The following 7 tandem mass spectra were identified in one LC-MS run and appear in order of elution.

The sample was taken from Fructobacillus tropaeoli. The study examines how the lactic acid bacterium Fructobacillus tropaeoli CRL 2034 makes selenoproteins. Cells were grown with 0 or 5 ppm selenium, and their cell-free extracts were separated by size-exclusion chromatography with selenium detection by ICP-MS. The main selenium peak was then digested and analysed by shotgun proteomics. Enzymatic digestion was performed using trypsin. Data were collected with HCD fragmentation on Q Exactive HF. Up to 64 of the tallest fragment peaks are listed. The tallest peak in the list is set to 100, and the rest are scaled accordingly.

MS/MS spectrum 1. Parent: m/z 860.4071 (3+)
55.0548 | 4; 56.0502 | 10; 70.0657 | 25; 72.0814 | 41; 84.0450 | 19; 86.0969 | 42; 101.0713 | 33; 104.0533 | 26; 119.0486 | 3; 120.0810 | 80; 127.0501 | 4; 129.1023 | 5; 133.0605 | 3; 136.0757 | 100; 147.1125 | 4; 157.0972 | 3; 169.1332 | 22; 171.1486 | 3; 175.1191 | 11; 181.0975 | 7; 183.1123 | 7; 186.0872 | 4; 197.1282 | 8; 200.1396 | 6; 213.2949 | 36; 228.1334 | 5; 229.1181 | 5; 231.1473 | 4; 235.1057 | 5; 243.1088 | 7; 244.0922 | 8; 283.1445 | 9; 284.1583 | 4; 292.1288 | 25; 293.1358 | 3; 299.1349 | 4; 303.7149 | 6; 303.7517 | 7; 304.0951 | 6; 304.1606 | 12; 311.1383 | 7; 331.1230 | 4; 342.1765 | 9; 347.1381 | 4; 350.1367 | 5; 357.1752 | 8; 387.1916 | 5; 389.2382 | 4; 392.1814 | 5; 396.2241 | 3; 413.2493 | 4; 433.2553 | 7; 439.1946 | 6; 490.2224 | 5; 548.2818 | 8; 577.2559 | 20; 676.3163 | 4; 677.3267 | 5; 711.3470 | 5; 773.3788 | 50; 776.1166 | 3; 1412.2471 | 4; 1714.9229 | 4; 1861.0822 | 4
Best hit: RLYDYLDQSDFYQVPVSGEER
Estimated confidence: 0.90
Lower-ranked matches: n/a
Modifications: none; Protein's organism: Fructobacillus tropaeoli
Peaks accounted for:
55.0548 | 4 (unknown); 56.0502 | 10 (unknown); 70.0657 | 25 (imm. P); 72.0814 | 41 (imm. V); 84.0450 | 19 (imm. E-H2O); 86.0969 | 42 (imm. L/I); 101.0713 | 33 (imm. Q); 104.0533 | 26 (unknown); 119.0486 | 3 (unknown); 120.0810 | 80 (imm. F); 127.0501 | 4 (unknown); 129.1023 | 5 (unknown); 133.0605 | 3 (unknown); 136.0757 | 100 (imm. Y); 147.1125 | 4 (unknown); 157.0972 | 3 (unknown); 169.1332 | 22 (internal-VP-CO); 171.1486 | 3 (unknown); 175.1191 | 11 (y1+); 181.0975 | 7 (unknown); 183.1123 | 7 (unknown); 186.0872 | 4 (unknown); 197.1282 | 8 (internal-VP); 200.1396 | 6 (internal-QV-CO); 213.2949 | 36 (unknown); 228.1334 | 5 (internal-QV); 229.1181 | 5 (internal-LD); 231.1473 | 4 (unknown); 235.1057 | 5 (unknown); 243.1088 | 7 (unknown); 244.0922 | 8 (internal-DQ); 283.1445 | 9 (internal-FY-CO); 284.1583 | 4 (internal-PVS); 292.1288 | 25 (internal-YQ); 293.1358 | 3 (unknown); 299.1349 | 4 (unknown); 303.7149 | 6 (unknown); 303.7517 | 7 (unknown); 304.0951 | 6 (unknown); 304.1606 | 12 (y2+); 311.1383 | 7 (internal-FY); 331.1230 | 4 (internal-DQS); 342.1765 | 9 (unknown); 347.1381 | 4 (unknown); 350.1367 | 5 (internal-SDF); 357.1752 | 8 (internal-LDQ); 387.1916 | 5 (y7++); 389.2382 | 4 (unknown); 392.1814 | 5 (internal-LYD); 396.2241 | 3 (unknown); 413.2493 | 4 (unknown); 433.2553 | 7 (b3+); 439.1946 | 6 (internal-FYQ); 490.2224 | 5 (y4+); 548.2818 | 8 (b4+); 577.2559 | 20 (y5+); 676.3163 | 4 (y6+); 677.3267 | 5 (unknown); 711.3470 | 5 (b5+); 773.3788 | 50 (y7+); 776.1166 | 3 (unknown); 1412.2471 | 4 (unknown); 1714.9229 | 4 (unknown); 1861.0822 | 4 (unknown)

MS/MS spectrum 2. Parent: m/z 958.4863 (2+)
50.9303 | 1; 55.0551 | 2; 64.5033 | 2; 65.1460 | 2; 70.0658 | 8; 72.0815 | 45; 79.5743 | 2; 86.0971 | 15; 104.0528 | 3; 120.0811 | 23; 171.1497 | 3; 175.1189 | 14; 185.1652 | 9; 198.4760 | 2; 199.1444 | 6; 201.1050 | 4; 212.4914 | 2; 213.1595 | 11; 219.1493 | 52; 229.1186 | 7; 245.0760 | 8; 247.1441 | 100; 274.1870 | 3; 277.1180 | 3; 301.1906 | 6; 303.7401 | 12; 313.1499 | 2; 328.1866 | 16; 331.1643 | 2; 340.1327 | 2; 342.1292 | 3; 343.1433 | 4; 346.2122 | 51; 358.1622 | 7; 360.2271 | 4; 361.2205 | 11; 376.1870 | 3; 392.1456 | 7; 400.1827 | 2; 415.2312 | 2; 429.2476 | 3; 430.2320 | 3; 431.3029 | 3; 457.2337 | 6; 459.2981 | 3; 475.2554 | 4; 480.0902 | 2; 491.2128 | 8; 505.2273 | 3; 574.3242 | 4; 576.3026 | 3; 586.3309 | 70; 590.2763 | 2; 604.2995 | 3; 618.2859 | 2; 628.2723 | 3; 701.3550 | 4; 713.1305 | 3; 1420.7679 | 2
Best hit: FVVLDEPMNGLDPQSVR
Estimated confidence: 0.99
Lower-ranked matches: n/a
Modifications: none; Protein's organism: Fructobacillus tropaeoli
Peaks accounted for:
50.9303 | 1 (unknown); 55.0551 | 2 (unknown); 64.5033 | 2 (unknown); 65.1460 | 2 (unknown); 70.0658 | 8 (imm. P); 72.0815 | 45 (imm. V); 79.5743 | 2 (unknown); 86.0971 | 15 (imm. L/I); 104.0528 | 3 (imm. M); 120.0811 | 23 (imm. F); 171.1497 | 3 (internal-VV-CO); 175.1189 | 14 (y1+); 185.1652 | 9 (internal-VL-CO); 198.4760 | 2 (unknown); 199.1444 | 6 (internal-VV); 201.1050 | 4 (unknown); 212.4914 | 2 (unknown); 213.1595 | 11 (internal-VL); 219.1493 | 52 (a2+); 229.1186 | 7 (internal-LD); 245.0760 | 8 (internal-DE); 247.1441 | 100 (b2+); 274.1870 | 3 (y2+); 277.1180 | 3 (unknown); 301.1906 | 6 (unknown); 303.7401 | 12 (unknown); 313.1499 | 2 (internal-PQS); 328.1866 | 16 (internal-VLD); 331.1643 | 2 (unknown); 340.1327 | 2 (unknown); 342.1292 | 3 (internal-DEP); 343.1433 | 4 (internal-PMN); 346.2122 | 51 (b3+); 358.1622 | 7 (internal-LDE); 360.2271 | 4 (unknown); 361.2205 | 11 (y3+); 376.1870 | 3 (unknown); 392.1456 | 7 (unknown); 400.1827 | 2 (internal-NGLD); 415.2312 | 2 (unknown); 429.2476 | 3 (unknown); 430.2320 | 3 (unknown); 431.3029 | 3 (a4+); 457.2337 | 6 (unknown); 459.2981 | 3 (b4+); 475.2554 | 4 (unknown); 480.0902 | 2 (unknown); 491.2128 | 8 (unknown); 505.2273 | 3 (unknown); 574.3242 | 4 (b5+); 576.3026 | 3 (unknown); 586.3309 | 70 (y5+); 590.2763 | 2 (unknown); 604.2995 | 3 (unknown); 618.2859 | 2 (unknown); 628.2723 | 3 (internal-PMNGLD); 701.3550 | 4 (y6+); 713.1305 | 3 (unknown); 1420.7679 | 2 (unknown)

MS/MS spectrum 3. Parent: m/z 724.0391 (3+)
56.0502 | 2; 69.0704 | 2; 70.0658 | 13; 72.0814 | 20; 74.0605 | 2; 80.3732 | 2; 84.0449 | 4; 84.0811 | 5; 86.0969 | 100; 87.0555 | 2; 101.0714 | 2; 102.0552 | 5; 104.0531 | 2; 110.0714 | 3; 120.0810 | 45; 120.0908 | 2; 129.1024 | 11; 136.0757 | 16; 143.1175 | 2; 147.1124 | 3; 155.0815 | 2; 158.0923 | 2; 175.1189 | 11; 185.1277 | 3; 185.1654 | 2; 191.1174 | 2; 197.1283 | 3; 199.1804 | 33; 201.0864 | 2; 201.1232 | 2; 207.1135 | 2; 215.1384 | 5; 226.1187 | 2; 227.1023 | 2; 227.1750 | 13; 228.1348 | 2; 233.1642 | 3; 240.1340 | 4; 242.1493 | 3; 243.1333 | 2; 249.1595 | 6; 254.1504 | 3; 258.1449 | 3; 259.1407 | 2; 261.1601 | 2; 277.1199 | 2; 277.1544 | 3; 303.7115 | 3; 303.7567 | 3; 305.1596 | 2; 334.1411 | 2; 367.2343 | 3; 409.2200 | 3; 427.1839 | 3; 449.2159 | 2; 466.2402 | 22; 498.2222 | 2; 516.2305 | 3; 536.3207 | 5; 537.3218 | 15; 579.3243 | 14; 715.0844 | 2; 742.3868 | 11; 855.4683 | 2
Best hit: IIEEKEPEAEFLYIGSFR
Estimated confidence: 0.90
Lower-ranked matches: n/a
Modifications: none; Protein's organism: Fructobacillus tropaeoli
Peaks accounted for:
56.0502 | 2 (unknown); 69.0704 | 2 (unknown); 70.0658 | 13 (imm. P); 72.0814 | 20 (unknown); 74.0605 | 2 (unknown); 80.3732 | 2 (unknown); 84.0449 | 4 (imm. E-H2O); 84.0811 | 5 (imm. K-NH3); 86.0969 | 100 (imm. L/I); 87.0555 | 2 (unknown); 101.0714 | 2 (unknown); 102.0552 | 5 (imm. E); 104.0531 | 2 (unknown); 110.0714 | 3 (unknown); 120.0810 | 45 (imm. F); 120.0908 | 2 (unknown); 129.1024 | 11 (unknown); 136.0757 | 16 (imm. Y); 143.1175 | 2 (unknown); 147.1124 | 3 (unknown); 155.0815 | 2 (unknown); 158.0923 | 2 (y1-NH3+); 175.1189 | 11 (y1+); 185.1277 | 3 (unknown); 185.1654 | 2 (unknown); 191.1174 | 2 (unknown); 197.1283 | 3 (unknown); 199.1804 | 33 (a2+); 201.0864 | 2 (internal-EA); 201.1232 | 2 (unknown); 207.1135 | 2 (unknown); 215.1384 | 5 (internal-IE-CO); 226.1187 | 2 (unknown); 227.1023 | 2 (internal-EP); 227.1750 | 13 (b2+); 228.1348 | 2 (unknown); 233.1642 | 3 (internal-FL-CO); 240.1340 | 4 (internal-EK-H2O); 242.1493 | 3 (unknown); 243.1333 | 2 (internal-IE); 249.1595 | 6 (internal-LY-CO); 254.1504 | 3 (unknown); 258.1449 | 3 (internal-EK); 259.1407 | 2 (unknown); 261.1601 | 2 (internal-FL); 277.1199 | 2 (internal-EF); 277.1544 | 3 (internal-LY); 303.7115 | 3 (unknown); 303.7567 | 3 (unknown); 305.1596 | 2 (y2-NH3+); 334.1411 | 2 (unknown); 367.2343 | 3 (unknown); 409.2200 | 3 (y3+); 427.1839 | 3 (internal-EPEA); 449.2159 | 2 (y4-NH3+); 466.2402 | 22 (y4+); 498.2222 | 2 (unknown); 516.2305 | 3 (internal-EEKE); 536.3207 | 5 (unknown); 537.3218 | 15 (unknown); 579.3243 | 14 (y5+); 715.0844 | 2 (unknown); 742.3868 | 11 (unknown); 855.4683 | 2 (y7+)

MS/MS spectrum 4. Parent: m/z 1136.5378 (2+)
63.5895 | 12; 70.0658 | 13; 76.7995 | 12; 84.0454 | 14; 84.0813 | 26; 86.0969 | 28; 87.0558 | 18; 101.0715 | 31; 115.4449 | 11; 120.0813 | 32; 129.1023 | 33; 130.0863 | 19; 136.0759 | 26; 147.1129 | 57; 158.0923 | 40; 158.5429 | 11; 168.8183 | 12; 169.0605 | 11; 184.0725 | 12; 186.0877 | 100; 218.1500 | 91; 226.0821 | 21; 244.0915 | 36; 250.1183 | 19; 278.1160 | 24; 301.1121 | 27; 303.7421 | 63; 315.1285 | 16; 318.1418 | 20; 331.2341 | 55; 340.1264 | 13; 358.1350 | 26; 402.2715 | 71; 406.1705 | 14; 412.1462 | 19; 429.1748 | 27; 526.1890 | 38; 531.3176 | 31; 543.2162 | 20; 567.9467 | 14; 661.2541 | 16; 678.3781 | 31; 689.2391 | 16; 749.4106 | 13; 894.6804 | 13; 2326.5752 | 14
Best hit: NADQNYFNNQSINAFEALAK
Estimated confidence: 0.99
Lower-ranked matches: n/a
Modifications: none; Protein's organism: Fructobacillus tropaeoli
Peaks accounted for:
63.5895 | 12 (unknown); 70.0658 | 13 (unknown); 76.7995 | 12 (unknown); 84.0454 | 14 (imm. E-H2O); 84.0813 | 26 (imm. K-NH3); 86.0969 | 28 (imm. L/I); 87.0558 | 18 (a1+); 101.0715 | 31 (imm. Q); 115.4449 | 11 (unknown); 120.0813 | 32 (imm. F); 129.1023 | 33 (y1-H2O+); 130.0863 | 19 (y1-NH3+); 136.0759 | 26 (imm. Y); 147.1129 | 57 (y1+); 158.0923 | 40 (a2+); 158.5429 | 11 (unknown); 168.8183 | 12 (unknown); 169.0605 | 11 (b2-NH3+); 184.0725 | 12 (unknown); 186.0877 | 100 (b2+); 218.1500 | 91 (y2+); 226.0821 | 21 (unknown); 244.0915 | 36 (internal-DQ); 250.1183 | 19 (internal-NY-CO); 278.1160 | 24 (internal-NY); 301.1121 | 27 (b3+); 303.7421 | 63 (unknown); 315.1285 | 16 (internal-ADQ); 318.1418 | 20 (unknown); 331.2341 | 55 (y3+); 340.1264 | 13 (unknown); 358.1350 | 26 (internal-DQN); 402.2715 | 71 (y4+); 406.1705 | 14 (internal-QNY); 412.1462 | 19 (b4-NH3+); 429.1748 | 27 (b4+); 526.1890 | 38 (b5-NH3+); 531.3176 | 31 (y5+); 543.2162 | 20 (b5+); 567.9467 | 14 (unknown); 661.2541 | 16 (unknown); 678.3781 | 31 (y6+); 689.2391 | 16 (unknown); 749.4106 | 13 (y7+); 894.6804 | 13 (unknown); 2326.5752 | 14 (unknown)

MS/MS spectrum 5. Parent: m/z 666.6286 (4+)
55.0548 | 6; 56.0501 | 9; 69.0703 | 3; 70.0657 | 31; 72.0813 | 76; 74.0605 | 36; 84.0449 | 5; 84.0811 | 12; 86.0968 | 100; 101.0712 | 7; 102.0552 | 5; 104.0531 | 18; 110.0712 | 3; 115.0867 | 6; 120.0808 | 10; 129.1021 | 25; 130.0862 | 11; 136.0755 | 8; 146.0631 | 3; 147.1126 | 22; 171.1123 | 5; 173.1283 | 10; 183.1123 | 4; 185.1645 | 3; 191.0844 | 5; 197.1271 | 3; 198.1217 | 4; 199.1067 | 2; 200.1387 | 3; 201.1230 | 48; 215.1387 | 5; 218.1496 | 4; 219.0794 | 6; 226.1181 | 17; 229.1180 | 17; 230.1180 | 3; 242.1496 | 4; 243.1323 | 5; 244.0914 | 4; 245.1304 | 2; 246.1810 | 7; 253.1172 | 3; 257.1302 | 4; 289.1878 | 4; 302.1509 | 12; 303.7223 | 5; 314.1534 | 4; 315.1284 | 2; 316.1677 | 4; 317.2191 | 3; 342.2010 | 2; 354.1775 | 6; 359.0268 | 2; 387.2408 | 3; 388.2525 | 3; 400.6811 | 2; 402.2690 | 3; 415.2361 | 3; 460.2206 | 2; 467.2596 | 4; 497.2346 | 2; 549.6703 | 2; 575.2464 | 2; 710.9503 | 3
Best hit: MSIQDAATVTPQQLINIRPVVAAVK
Estimated confidence: 0.90
Lower-ranked matches: n/a
Modifications: none; Protein's organism: Fructobacillus tropaeoli
Peaks accounted for:
55.0548 | 6 (unknown); 56.0501 | 9 (unknown); 69.0703 | 3 (unknown); 70.0657 | 31 (imm. P); 72.0813 | 76 (imm. V); 74.0605 | 36 (y1++); 84.0449 | 5 (imm. Q-NH3); 84.0811 | 12 (imm. K-NH3); 86.0968 | 100 (imm. L/I); 101.0712 | 7 (imm. Q); 102.0552 | 5 (unknown); 104.0531 | 18 (imm. M); 110.0712 | 3 (unknown); 115.0867 | 6 (unknown); 120.0808 | 10 (unknown); 129.1021 | 25 (y1-H2O+); 130.0862 | 11 (y1-NH3+); 136.0755 | 8 (unknown); 146.0631 | 3 (unknown); 147.1126 | 22 (y1+); 171.1123 | 5 (internal-VA); 173.1283 | 10 (internal-SI-CO); 183.1123 | 4 (internal-SI-H2O); 185.1645 | 3 (unknown); 191.0844 | 5 (a2+); 197.1271 | 3 (internal-PV); 198.1217 | 4 (internal-PQ-CO); 199.1067 | 2 (internal-TP); 200.1387 | 3 (unknown); 201.1230 | 48 (internal-SI); 215.1387 | 5 (unknown); 218.1496 | 4 (unknown); 219.0794 | 6 (b2+); 226.1181 | 17 (internal-PQ); 229.1180 | 17 (unknown); 230.1180 | 3 (unknown); 242.1496 | 4 (internal-IQ); 243.1323 | 5 (unknown); 244.0914 | 4 (internal-QD); 245.1304 | 2 (unknown); 246.1810 | 7 (y2+); 253.1172 | 3 (unknown); 257.1302 | 4 (unknown); 289.1878 | 4 (unknown); 302.1509 | 12 (unknown); 303.7223 | 5 (unknown); 314.1534 | 4 (b3-H2O+); 315.1284 | 2 (internal-QDA); 316.1677 | 4 (unknown); 317.2191 | 3 (y3+); 342.2010 | 2 (unknown); 354.1775 | 6 (internal-PQQ); 359.0268 | 2 (unknown); 387.2408 | 3 (unknown); 388.2525 | 3 (y4+); 400.6811 | 2 (unknown); 402.2690 | 3 (unknown); 415.2361 | 3 (unknown); 460.2206 | 2 (b4+); 467.2596 | 4 (internal-PQQL); 497.2346 | 2 (unknown); 549.6703 | 2 (unknown); 575.2464 | 2 (b5+); 710.9503 | 3 (y13++)

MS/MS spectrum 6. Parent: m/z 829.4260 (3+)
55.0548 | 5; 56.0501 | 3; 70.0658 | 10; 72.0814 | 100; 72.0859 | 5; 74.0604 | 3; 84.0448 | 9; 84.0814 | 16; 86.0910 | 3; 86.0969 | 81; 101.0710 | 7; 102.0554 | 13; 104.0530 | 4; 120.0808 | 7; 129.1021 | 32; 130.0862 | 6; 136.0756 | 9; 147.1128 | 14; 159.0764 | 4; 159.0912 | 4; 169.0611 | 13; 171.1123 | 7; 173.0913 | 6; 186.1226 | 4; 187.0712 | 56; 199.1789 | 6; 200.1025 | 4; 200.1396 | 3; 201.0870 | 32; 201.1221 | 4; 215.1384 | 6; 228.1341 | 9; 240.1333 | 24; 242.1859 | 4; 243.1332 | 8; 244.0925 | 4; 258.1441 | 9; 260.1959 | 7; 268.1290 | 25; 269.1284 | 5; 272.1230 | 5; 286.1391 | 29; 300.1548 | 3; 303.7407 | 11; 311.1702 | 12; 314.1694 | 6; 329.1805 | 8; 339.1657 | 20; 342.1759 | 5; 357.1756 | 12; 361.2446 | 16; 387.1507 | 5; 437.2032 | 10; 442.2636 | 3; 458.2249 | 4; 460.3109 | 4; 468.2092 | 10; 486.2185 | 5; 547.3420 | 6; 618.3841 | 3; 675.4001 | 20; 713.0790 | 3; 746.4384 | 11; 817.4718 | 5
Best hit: EGVAEADANELKEALEAAGASVTLK
Estimated confidence: 0.99
Lower-ranked matches: n/a
Modifications: none; Protein's organism: Fructobacillus tropaeoli
Peaks accounted for:
55.0548 | 5 (unknown); 56.0501 | 3 (unknown); 70.0658 | 10 (unknown); 72.0814 | 100 (imm. V); 72.0859 | 5 (unknown); 74.0604 | 3 (y1++); 84.0448 | 9 (imm. E-H2O); 84.0814 | 16 (imm. K-NH3); 86.0910 | 3 (unknown); 86.0969 | 81 (imm. L/I); 101.0710 | 7 (unknown); 102.0554 | 13 (a1+); 104.0530 | 4 (unknown); 120.0808 | 7 (unknown); 129.1021 | 32 (y1-H2O+); 130.0862 | 6 (y1-NH3+); 136.0756 | 9 (unknown); 147.1128 | 14 (y1+); 159.0764 | 4 (a2+); 159.0912 | 4 (unknown); 169.0611 | 13 (b2-H2O+); 171.1123 | 7 (internal-VA); 173.0913 | 6 (internal-AE-CO); 186.1226 | 4 (unknown); 187.0712 | 56 (b2+); 199.1789 | 6 (unknown); 200.1025 | 4 (internal-AAG); 200.1396 | 3 (unknown); 201.0870 | 32 (internal-AE); 201.1221 | 4 (internal-VT); 215.1384 | 6 (internal-TL); 228.1341 | 9 (internal-GVA); 240.1333 | 24 (unknown); 242.1859 | 4 (y2-H2O+); 243.1332 | 8 (internal-EL); 244.0925 | 4 (internal-NE); 258.1441 | 9 (a3+); 260.1959 | 7 (y2+); 268.1290 | 25 (b3-H2O+); 269.1284 | 5 (unknown); 272.1230 | 5 (internal-AEA); 286.1391 | 29 (b3+); 300.1548 | 3 (internal-VAE); 303.7407 | 11 (unknown); 311.1702 | 12 (unknown); 314.1694 | 6 (internal-EAL); 329.1805 | 8 (a4+); 339.1657 | 20 (b4-H2O+); 342.1759 | 5 (unknown); 357.1756 | 12 (b4+); 361.2446 | 16 (y3+); 387.1507 | 5 (internal-AEAD); 437.2032 | 10 (unknown); 442.2636 | 3 (internal-LKEA); 458.2249 | 4 (a5+); 460.3109 | 4 (y4+); 468.2092 | 10 (b5-H2O+); 486.2185 | 5 (b5+); 547.3420 | 6 (y5+); 618.3841 | 3 (y6+); 675.4001 | 20 (y7+); 713.0790 | 3 (unknown); 746.4384 | 11 (y8+); 817.4718 | 5 (y9+)

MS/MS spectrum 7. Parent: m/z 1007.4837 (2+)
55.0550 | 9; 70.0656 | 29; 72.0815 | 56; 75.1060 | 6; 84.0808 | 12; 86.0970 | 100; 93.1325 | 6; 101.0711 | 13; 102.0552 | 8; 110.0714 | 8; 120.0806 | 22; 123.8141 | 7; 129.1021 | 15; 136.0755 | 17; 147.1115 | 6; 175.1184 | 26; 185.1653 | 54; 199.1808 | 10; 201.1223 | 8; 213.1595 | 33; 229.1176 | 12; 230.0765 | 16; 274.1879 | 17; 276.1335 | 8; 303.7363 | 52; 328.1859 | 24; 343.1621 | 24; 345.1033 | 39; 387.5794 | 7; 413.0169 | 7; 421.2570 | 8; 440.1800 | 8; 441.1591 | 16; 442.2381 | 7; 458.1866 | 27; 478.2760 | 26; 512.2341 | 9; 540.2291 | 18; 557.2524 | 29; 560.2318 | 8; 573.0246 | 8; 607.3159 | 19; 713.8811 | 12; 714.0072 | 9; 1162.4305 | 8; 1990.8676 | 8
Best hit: VLDNDLMFDGSSIEGFVR
Estimated confidence: 0.99
Lower-ranked matches: n/a
Modifications: none; Protein's organism: Fructobacillus tropaeoli
Peaks accounted for:
55.0550 | 9 (unknown); 70.0656 | 29 (unknown); 72.0815 | 56 (imm. V); 75.1060 | 6 (unknown); 84.0808 | 12 (unknown); 86.0970 | 100 (imm. L/I); 93.1325 | 6 (unknown); 101.0711 | 13 (unknown); 102.0552 | 8 (imm. E); 110.0714 | 8 (unknown); 120.0806 | 22 (imm. F); 123.8141 | 7 (unknown); 129.1021 | 15 (unknown); 136.0755 | 17 (unknown); 147.1115 | 6 (unknown); 175.1184 | 26 (y1+); 185.1653 | 54 (a2+); 199.1808 | 10 (unknown); 201.1223 | 8 (internal-SI); 213.1595 | 33 (b2+); 229.1176 | 12 (internal-LD); 230.0765 | 16 (internal-DN); 274.1879 | 17 (y2+); 276.1335 | 8 (unknown); 303.7363 | 52 (unknown); 328.1859 | 24 (b3+); 343.1621 | 24 (internal-LDN); 345.1033 | 39 (internal-DND); 387.5794 | 7 (unknown); 413.0169 | 7 (unknown); 421.2570 | 8 (y3+); 440.1800 | 8 (unknown); 441.1591 | 16 (unknown); 442.2381 | 7 (b4+); 458.1866 | 27 (internal-LDND); 478.2760 | 26 (y4+); 512.2341 | 9 (unknown); 540.2291 | 18 (b5-NH3+); 557.2524 | 29 (b5+); 560.2318 | 8 (unknown); 573.0246 | 8 (unknown); 607.3159 | 19 (y5+); 713.8811 | 12 (unknown); 714.0072 | 9 (unknown); 1162.4305 | 8 (unknown); 1990.8676 | 8 (unknown)